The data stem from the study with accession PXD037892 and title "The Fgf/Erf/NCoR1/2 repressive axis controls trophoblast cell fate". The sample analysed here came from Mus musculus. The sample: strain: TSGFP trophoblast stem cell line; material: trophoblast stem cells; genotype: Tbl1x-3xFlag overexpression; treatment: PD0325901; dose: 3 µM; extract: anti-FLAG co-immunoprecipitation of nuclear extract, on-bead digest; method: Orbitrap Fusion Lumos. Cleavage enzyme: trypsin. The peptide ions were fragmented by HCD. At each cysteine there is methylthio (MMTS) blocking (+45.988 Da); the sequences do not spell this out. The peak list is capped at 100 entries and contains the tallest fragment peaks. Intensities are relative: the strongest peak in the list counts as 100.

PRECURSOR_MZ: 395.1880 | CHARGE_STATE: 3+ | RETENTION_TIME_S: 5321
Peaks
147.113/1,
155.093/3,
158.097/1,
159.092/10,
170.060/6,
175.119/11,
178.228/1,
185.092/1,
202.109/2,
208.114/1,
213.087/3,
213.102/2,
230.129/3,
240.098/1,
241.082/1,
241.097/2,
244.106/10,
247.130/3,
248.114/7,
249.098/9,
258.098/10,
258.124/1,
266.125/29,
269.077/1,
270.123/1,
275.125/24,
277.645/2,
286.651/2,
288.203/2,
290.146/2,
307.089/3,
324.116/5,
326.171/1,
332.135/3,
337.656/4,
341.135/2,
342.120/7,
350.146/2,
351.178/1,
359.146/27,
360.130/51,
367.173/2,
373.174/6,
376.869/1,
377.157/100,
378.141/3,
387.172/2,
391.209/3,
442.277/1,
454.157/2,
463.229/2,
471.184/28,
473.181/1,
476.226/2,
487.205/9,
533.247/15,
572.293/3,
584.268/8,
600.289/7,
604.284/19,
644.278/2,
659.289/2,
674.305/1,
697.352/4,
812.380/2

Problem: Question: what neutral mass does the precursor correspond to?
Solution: That works out to 1182.542 Da: (m/z − 1.00728) × 3.

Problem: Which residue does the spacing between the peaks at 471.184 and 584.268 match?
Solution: The residue mass of leucine or isoleucine (L/I) is 113.084, which matches the gap of 113.084.

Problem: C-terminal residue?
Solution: R, arginine.

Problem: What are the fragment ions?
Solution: y1 at 175.119; y2 at 324.116; y3 at 471.184; y4 at 584.268; y5 at 697.352; y6 at 812.380; b2 at 275.125; b4 at 487.205; b4^2+ at 244.106; b5 at 600.289; y2-NH3 at 307.089; y3-NH3 at 454.157; a2 at 247.130; a5 at 572.293; internal PDL at 326.171; internal HPD at 350.146; internal HPDL at 463.229

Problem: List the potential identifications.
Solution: {"HHPDLIFCR": "99%"}

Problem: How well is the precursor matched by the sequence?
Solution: Calculation gives m/z 395.1882, hence an error of -0.4 ppm.

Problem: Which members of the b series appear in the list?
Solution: b2, b4 and b5.